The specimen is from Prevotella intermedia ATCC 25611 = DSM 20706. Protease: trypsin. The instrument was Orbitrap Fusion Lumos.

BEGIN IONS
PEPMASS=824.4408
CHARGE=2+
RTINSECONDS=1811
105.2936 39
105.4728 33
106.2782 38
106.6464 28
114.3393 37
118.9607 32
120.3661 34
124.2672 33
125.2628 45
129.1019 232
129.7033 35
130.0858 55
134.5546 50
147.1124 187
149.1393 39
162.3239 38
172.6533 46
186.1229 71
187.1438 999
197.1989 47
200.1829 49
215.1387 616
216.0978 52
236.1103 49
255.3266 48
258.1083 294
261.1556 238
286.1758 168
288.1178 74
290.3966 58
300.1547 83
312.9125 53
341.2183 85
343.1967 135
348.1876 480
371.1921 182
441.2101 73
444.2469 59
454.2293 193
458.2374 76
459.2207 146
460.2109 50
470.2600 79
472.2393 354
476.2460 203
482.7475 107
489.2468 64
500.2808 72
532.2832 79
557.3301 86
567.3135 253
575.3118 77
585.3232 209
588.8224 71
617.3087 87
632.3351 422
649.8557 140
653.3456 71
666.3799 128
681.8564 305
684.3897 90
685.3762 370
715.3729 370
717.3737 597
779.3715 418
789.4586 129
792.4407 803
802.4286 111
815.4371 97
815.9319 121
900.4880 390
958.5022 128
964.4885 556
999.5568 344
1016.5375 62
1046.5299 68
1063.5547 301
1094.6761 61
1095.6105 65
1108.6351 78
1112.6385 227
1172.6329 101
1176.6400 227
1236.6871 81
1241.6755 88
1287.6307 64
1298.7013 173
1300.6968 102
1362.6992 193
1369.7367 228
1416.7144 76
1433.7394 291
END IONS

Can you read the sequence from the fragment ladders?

The precursor ion at m/z 824.4408 carries charge 2+, so its neutral mass is 1646.867 Da.

The y-ion series, read from the C-terminus, with a start of 19.018 (water plus a proton):
y1 147.1124: +128.0946 = K
y2 261.1556: +114.0432 = N
y3 348.1876: +87.0320 = S
y4 476.2460: +128.0584 = Q
y5 575.3118: +99.0658 = V
y6 632.3351: +57.0233 = G
y7 779.3715: +147.0364 = M(+15.99)
y8 964.4885: +185.1170 = K(+57.02)
y9 1063.5547: +99.0662 = V
y10 1176.6400: +113.0853 = L/I
y12 1362.6992: +186.0592 = perhaps A + D, or E + G (order unknown)
y13 1433.7394: +71.0402 = A
Subtract the last y ion from the whole peptide (MH+): 214.13 = perhaps L/I + T (order unknown)

The b series goes from the N-terminus, and its starting value is a proton (1.007):
b2 215.1387: +214.1314 = perhaps L/I + T (order unknown)
b3 286.1758: +71.0371 = A
b4 343.1967: +57.0209 = G
b5 472.2393: +129.0426 = E
b6 585.3232: +113.0839 = L/I
b7 684.3897: +99.0665 = V
b 1016.5375: +332.1478 = an unassigned stretch
b 1172.6329: +156.0954 = perhaps R, or G + V (order unknown)
b 1300.6968: +128.0639 = Q
The whole peptide (MH+ - H2O) lies 329.17 above the last b ion, matching an unassigned stretch

Combined: (214.1314 Da)AGELVK[+57.0215]M[+15.9949]GVQSNK. These steps give only the mass of each gap. I and L are not distinguished.

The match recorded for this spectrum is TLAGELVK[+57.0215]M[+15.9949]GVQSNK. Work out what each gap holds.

214.1314: TL, 214.132 by calculation
Whole peptide: calculated 1646.866 Da, measured 1646.867.

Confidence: 0.90
Peak annotations: 129.1019 -> y(1)-H2O; 130.0858 -> y(1)-NH3; 147.1124 -> y(1); 187.1438 -> a(2); 215.1387 -> b(2); 216.0978 -> int(QS); 258.1083 -> int(AGE); 261.1556 -> y(2); 286.1758 -> b(3); 300.1547 -> int(GEL); 343.1967 -> b(4); 348.1876 -> y(3); 371.1921 -> int(LAGE); 444.2469 -> a(5); 454.2293 -> b(5)-H2O; 458.2374 -> y(4)-H2O; 459.2207 -> y(4)-NH3; 472.2393 -> b(5); 476.2460 -> y(4); 482.7475 -> y(8) 2+; 489.2468 -> int(VK[+57.0215]M[+15.9949]G); 500.2808 -> y(9)-CH4SO 2+; 532.2832 -> y(9) 2+; 557.3301 -> a(6); 567.3135 -> b(6)-H2O; 575.3118 -> y(5); 585.3232 -> b(6); 588.8224 -> y(10) 2+; 632.3351 -> y(6); 649.8557 -> y(12)-CH4SO 2+; 653.3456 -> y(11) 2+; 666.3799 -> b(7)-H2O; 681.8564 -> y(12) 2+; 684.3897 -> b(7); 685.3762 -> y(13)-CH4SO 2+; 715.3729 -> y(7)-CH4SO; 717.3737 -> y(13) 2+; 779.3715 -> y(7); 792.4407 -> p-CH4SO 2+; 815.4371 -> p-H2O 2+; 815.9319 -> p-NH3 2+; 900.4880 -> y(8)-CH4SO; 964.4885 -> y(8); 999.5568 -> y(9)-CH4SO; 1016.5375 -> b(9); 1046.5299 -> y(9)-NH3; 1063.5547 -> y(9); 1108.6351 -> b(11)-CH4SO; 1112.6385 -> y(10)-CH4SO; 1172.6329 -> b(11); 1176.6400 -> y(10); 1236.6871 -> b(12)-CH4SO; 1241.6755 -> y(11)-CH4SO; 1298.7013 -> y(12)-CH4SO; 1300.6968 -> b(12); 1362.6992 -> y(12); 1369.7367 -> y(13)-CH4SO; 1416.7144 -> y(13)-NH3; 1433.7394 -> y(13)